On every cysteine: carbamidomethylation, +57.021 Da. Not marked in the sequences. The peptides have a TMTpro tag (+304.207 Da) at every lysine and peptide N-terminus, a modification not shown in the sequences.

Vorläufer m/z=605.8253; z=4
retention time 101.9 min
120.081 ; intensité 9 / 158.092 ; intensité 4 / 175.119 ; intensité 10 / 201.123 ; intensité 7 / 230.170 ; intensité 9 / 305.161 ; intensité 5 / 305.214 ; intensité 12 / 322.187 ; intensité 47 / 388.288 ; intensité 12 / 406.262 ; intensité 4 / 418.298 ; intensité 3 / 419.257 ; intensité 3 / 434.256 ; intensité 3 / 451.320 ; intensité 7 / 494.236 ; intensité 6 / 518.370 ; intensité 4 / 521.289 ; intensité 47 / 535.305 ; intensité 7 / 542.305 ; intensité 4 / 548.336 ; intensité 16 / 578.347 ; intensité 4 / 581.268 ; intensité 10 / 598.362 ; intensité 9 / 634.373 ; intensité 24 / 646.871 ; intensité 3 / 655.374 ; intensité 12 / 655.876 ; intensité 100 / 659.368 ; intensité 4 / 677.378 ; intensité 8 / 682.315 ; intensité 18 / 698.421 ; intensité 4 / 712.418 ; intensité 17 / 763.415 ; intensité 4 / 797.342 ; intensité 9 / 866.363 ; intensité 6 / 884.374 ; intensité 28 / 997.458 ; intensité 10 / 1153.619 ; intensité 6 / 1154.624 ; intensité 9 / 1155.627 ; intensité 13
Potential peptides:
* TDLEKDIISDTSGDFR (secure)
Elemental formula: C92[13C]14H172N22[15N]4O37
Calculated mass: 2419.2728 Da
Cleavages seen: 14 of 15
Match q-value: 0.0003
Neutral mass: 2419.272 Da
Peak assignments: b6^2 = 655.88, y2 = 322.19, b2 = 521.29, y8 = 884.37, b3 = 634.37, y6 = 682.32, b7^2 = 712.42, int. KD = 548.34, tag ion = 305.21, y9 = 997.46, y5 = 581.27, y1 = 175.12, b5^2 = 598.36, y7 = 797.34, imm F = 120.08, int. EKD = 677.38, int. IS = 201.12, y8-H2O = 866.36, y4 = 494.24, y2-NH3 = 305.16, b4 = 763.42, int. EKD-H2O = 659.37, y1-NH3 = 158.09, b1 = 406.26, b6-H2O^2 = 646.87

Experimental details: The sample was obtained from Homo sapiens. Proteins were digested with trypsin. Precursors were fragmented using HCD; instrument: Orbitrap Exploris 480.